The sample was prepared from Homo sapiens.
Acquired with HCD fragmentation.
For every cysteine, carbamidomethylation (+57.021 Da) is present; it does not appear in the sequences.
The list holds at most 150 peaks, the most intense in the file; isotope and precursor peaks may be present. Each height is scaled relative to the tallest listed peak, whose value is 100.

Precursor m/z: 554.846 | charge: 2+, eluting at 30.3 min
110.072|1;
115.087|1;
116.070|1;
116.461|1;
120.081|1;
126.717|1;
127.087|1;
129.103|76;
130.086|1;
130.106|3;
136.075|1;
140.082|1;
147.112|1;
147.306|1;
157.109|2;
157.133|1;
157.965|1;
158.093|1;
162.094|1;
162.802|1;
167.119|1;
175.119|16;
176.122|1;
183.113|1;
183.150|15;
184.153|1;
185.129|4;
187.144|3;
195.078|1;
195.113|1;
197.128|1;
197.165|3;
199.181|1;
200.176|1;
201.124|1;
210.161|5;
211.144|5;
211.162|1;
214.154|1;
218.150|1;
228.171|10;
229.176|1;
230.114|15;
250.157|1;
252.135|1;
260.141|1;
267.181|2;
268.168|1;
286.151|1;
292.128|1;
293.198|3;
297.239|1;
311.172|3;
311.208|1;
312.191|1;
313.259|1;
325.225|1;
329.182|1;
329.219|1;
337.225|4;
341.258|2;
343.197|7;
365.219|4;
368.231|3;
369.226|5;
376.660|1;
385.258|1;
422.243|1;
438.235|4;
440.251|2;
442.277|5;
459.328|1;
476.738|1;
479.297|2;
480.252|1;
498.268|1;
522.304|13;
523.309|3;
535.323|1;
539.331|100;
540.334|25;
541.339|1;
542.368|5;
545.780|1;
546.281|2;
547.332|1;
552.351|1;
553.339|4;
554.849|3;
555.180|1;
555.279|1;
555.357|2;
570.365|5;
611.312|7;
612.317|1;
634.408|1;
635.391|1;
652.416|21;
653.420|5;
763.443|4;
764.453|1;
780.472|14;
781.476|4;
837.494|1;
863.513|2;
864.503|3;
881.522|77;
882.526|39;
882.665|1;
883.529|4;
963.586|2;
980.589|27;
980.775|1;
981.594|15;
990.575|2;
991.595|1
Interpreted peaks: 175.119 -> y1 | 385.258 -> y3 | 442.277 -> y4 | 539.331 -> y5 | 652.416 -> y6 | 780.472 -> y7 | 881.522 -> y8 | 980.589 -> y9 | 228.171 -> b2 | 329.219 -> b3 | 570.365 -> b5 | 157.109 -> y1-H2O | 158.093 -> y1-NH3 | 368.231 -> y3-NH3 | 522.304 -> y5-NH3 | 635.391 -> y6-NH3 | 763.443 -> y7-NH3 | 863.513 -> y8-H2O | 864.503 -> y8-NH3 | 210.161 -> b2-H2O | 211.144 -> b2-NH3 | 311.208 -> b3-H2O | 312.191 -> b3-NH3 | 440.251 -> b4-NH3 | 552.351 -> b5-H2O | 200.176 -> a2 | 542.368 -> a5 | 554.849 -> p++ | 183.113 -> int. VT-H2O | 201.124 -> int. VT | 230.114 -> int. TQ | 252.135 -> int. PGP | 268.168 -> int. LPG | 311.172 -> int. VTQ-H2O | 329.182 -> int. VTQ | 343.197 -> int. TQL | 365.219 -> int. LPGP | 176.122 -> y1 isotope | 211.162 -> b2-H2O isotope | 229.176 -> b2 isotope | 523.309 -> y5-NH3 isotope | 540.334 -> y5 isotope | 541.339 -> y5 2nd isotope | 653.420 -> y6 isotope | 764.453 -> y7-NH3 isotope | 781.476 -> y7 isotope | 882.526 -> y8 isotope | 883.529 -> y8 2nd isotope | 981.594 -> y9 isotope
Possible peptides:
- KVTQLPGPIR [0.99]
PTMs: none | Monoisotopic mass: 1107.6764 Da | Intensity explained: 71% | Backbone bonds with an ion: 8 of 9 | Protein match: Suppressor of cytokine signaling 3 (SOCS3, O14543) | Protein's organism: Homo sapiens | Precursor neutral mass: 1107.677 Da